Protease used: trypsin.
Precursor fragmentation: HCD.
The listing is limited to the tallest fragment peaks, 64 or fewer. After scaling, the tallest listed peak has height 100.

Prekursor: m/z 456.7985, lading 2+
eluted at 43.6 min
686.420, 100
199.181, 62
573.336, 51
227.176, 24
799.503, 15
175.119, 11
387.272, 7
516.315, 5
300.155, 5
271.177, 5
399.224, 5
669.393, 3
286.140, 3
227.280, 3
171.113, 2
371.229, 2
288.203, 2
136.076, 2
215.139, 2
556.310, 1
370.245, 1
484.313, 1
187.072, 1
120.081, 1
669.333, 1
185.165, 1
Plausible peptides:
* LLLGEVIR | 0.99
Modified residues: none
Chemical formula: C42H77N11O11
Theoretical neutral mass: 911.5804 Da
Cleavages seen: 7 of 7
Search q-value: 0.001
Specificity: one end was not made by the enzyme
Fragment ions:
- 175.12: y1+
- 288.20: y2+
- 387.27: y3+
- 516.32: y4+
- 573.34: y5+
- 686.42: y6+
- 799.50: y7+
- 227.18: b2+
- 271.18: y2-NH3+
- 370.25: y3-NH3+
- 556.31: y5-NH3+
- 669.39: y6-NH3+
- 199.18: a2+
- 171.11: int(LG)
- 187.07: int(GE)
- 286.14: int(GEV)
- 300.16: int(LGE)
- 399.22: int(LGEV)